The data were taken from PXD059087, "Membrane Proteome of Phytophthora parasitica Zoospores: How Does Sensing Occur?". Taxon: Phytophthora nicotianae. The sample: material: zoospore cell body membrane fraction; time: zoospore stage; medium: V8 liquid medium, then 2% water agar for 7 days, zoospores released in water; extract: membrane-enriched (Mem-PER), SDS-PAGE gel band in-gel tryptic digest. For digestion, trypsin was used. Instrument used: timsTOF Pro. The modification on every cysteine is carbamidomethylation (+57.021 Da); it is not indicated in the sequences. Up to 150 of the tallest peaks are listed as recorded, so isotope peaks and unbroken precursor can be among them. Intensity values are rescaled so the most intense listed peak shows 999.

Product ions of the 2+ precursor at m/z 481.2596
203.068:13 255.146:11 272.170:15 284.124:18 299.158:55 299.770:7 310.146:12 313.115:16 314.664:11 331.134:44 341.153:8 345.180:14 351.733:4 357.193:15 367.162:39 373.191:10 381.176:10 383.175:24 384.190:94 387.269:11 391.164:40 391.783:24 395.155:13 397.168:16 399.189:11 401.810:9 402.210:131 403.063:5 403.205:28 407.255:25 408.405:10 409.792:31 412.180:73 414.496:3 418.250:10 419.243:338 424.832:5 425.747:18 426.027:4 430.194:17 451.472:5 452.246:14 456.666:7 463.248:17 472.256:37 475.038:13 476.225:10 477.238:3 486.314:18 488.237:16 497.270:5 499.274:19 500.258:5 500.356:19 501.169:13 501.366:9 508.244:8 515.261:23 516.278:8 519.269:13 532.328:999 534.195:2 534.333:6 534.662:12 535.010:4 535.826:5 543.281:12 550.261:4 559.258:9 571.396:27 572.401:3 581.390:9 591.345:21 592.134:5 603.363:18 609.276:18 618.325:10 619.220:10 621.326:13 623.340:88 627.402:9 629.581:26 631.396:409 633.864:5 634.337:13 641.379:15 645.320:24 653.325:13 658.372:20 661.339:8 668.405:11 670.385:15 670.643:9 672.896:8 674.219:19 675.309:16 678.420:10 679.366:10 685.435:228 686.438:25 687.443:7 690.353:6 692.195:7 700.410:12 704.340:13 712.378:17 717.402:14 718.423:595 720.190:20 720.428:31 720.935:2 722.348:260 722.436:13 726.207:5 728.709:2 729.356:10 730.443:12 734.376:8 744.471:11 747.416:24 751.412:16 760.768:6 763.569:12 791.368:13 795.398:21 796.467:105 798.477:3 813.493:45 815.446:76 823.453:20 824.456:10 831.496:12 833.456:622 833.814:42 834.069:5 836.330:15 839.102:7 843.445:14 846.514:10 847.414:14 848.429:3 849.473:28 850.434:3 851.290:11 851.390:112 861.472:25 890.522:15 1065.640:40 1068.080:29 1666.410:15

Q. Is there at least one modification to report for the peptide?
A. No, nothing to report.

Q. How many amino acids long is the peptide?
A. The peptide is 9 residues long.

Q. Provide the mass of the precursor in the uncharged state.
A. 960.505 Da, where the mass equals 2 times (m/z − 1.00728).

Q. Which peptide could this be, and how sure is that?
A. GADSVIFPR
Est. probability: 0.99

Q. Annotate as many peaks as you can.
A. {"203.07": "int DS", "255.15": "y2-NH3", "272.17": "y2", "313.12": "b4-H2O", "412.18": "b5-H2O", "419.24": "y3", "430.19": "b5", "472.26": "parent-H2O 2+", "532.33": "y4", "543.28": "b6", "631.40": "y5", "690.35": "b7", "700.41": "y6-H2O", "718.42": "y6", "815.45": "y7-H2O", "833.46": "y7"}
Further peaks fit a co-eluting peptide: FQNALLVR (2+), giving y4 500.36, y5 571.40, y6 685.44, y7 813.49